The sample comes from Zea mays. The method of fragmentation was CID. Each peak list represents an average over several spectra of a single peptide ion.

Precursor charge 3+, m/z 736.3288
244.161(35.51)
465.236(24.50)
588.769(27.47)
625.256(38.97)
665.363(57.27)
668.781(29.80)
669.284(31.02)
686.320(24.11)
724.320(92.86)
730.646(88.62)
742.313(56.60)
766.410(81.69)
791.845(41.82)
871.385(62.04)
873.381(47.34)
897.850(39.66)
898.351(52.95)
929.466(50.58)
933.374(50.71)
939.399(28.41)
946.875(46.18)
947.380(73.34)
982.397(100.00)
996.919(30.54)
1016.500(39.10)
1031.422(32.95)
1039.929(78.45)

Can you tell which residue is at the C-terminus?
Lysine, K.

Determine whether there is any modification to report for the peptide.
Yes, it is modified: carbamidomethylation on C8 and carbamidomethylation on C9.

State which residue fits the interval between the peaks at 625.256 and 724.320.
It works out to 99.064, which fits valine (V) (residue mass 99.068).

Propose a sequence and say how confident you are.
KSDMYVFC(+57.02)C(+57.02)SYTHNVAPK - 99%

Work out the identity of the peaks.
244.161,y2
465.236,y8²⁺
588.769,y10²⁺
625.256,b5
665.363,y6
668.781,y11²⁺
669.284,y11²⁺+i
724.320,b6
730.646,precursor-NH3³⁺
742.313,y12²⁺
766.410,y7
791.845,y13²⁺
871.385,b7
873.381,y14²⁺
929.466,y8
946.875,b15²⁺
947.380,b15²⁺+i
982.397,b16²⁺
1016.500,y9
1031.422,b8
1039.929,y17²⁺